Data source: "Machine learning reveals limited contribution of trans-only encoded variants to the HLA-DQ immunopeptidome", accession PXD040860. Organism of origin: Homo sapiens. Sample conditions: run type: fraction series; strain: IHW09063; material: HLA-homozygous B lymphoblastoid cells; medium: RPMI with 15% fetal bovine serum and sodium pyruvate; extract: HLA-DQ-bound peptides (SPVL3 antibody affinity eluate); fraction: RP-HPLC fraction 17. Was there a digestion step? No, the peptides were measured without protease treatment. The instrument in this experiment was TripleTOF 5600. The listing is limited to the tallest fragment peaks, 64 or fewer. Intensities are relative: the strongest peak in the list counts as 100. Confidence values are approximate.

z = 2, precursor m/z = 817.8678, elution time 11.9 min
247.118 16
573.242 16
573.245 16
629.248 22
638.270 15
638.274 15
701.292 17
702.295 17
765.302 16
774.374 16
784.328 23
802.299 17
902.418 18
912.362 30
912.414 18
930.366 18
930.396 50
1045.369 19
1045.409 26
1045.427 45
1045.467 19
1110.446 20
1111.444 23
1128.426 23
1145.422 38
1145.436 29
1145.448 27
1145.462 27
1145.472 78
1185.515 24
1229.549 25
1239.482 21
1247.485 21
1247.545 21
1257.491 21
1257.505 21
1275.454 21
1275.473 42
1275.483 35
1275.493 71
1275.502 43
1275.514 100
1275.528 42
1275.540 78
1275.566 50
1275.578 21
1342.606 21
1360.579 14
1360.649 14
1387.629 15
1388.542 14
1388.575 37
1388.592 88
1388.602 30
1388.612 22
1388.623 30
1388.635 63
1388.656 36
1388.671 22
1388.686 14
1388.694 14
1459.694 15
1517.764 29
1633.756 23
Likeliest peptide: RDGEDQTQDTELVE
Estimated confidence: 90%
Other candidates: none found
PTMs: none
Formula: C64H103N19O31
Calculated mass: 1633.7067 Da
Error: +8.7 ppm
Cleavages seen: 6 of 13
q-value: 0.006
Observed mass: 1633.721 Da
Order not fixed by the main ion series: R1-D5, T7-Q8, T10-E11, V13-E14
Labelled peaks:
  573.242 b5
  701.292 b6
  930.396 b8
  1045.427 b9
  1275.514 b11
  638.270 b11²⁺
  1388.592 b12
  1045.467 y9-NH3
  784.328 b7-H2O
  1257.491 b11-H2O
  629.248 b11-H2O²⁺